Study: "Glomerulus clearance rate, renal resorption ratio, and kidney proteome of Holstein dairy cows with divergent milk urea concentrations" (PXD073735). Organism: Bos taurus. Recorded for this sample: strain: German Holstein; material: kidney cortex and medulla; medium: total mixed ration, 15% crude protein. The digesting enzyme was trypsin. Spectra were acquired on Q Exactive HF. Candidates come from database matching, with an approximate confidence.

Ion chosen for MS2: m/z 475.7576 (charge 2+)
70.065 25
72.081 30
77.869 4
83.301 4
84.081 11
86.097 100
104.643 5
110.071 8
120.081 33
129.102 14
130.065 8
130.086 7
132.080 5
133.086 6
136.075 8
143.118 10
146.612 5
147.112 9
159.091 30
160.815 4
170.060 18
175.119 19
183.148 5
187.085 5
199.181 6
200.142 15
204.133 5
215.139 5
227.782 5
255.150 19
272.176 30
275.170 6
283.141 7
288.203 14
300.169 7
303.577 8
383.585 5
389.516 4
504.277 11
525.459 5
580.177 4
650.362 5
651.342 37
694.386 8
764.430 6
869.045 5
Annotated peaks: 86.10 [L/I immonium] | 120.08 [F immonium] | 159.09 [W immonium] | 175.12 [y1] | 272.18 [a2] | 288.20 [y2] | 300.17 [b2] | 504.28 [y4] | 651.34 [y5] | 764.43 [y6]
Sequence: WLFSEIR (near certain, 99%)
PTMs: none; Chemical formula: C46H67N11O11; Error: -1.6 ppm; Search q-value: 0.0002; Protein: Lipopolysaccharide-responsive and beige-like anchor protein (LRBA, A0A3Q1MGD3); Protein positions: 2122-2128; Stretches of unproven order: S4-E5